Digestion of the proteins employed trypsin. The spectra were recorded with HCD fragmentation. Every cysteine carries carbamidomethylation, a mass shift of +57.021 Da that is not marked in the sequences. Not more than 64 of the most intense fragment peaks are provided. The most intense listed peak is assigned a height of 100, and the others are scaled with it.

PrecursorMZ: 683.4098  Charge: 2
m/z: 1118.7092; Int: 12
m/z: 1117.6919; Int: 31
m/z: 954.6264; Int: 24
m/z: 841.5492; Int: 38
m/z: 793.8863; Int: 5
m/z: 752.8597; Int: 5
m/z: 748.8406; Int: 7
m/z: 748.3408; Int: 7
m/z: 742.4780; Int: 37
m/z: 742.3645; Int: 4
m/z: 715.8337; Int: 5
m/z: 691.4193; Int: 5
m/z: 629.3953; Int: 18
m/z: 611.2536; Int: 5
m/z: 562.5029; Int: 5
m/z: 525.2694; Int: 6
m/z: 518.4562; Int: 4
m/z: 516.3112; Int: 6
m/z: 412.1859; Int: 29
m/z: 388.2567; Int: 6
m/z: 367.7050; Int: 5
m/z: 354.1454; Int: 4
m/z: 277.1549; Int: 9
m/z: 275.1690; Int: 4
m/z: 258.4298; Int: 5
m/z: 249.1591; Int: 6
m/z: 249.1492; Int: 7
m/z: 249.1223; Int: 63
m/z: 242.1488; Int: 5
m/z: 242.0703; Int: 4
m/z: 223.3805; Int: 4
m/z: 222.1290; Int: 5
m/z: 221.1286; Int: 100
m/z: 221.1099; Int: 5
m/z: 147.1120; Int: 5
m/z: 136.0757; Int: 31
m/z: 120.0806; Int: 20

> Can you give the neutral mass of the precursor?
1364.805 Da, where the mass equals 2 times (m/z − 1.00728).

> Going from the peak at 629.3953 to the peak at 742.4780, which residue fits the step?
The gap is 113.0827, which matches leucine or isoleucine (L/I), residue mass 113.0841.

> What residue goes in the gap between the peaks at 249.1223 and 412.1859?
The residue mass of tyrosine (Y) is 163.0633, which matches the gap of 163.0636.

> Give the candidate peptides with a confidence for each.
TFYLVLLQLQK (confidence 0.99)

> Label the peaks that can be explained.
a2 at 221.1286, b2 at 249.1223, y7 at 841.5492, y6 at 742.4780, y9 at 1117.6919, Imm-Y at 136.0757, b3 at 412.1859, y8 at 954.6264, Imm-F at 120.0806, y5 at 629.3953, internal YL at 277.1549, internal YL-CO at 249.1591, y3 at 388.2567, y4 at 516.3112, b4 at 525.2694, internal LQ at 242.1488, y1 at 147.1120, y2 at 275.1690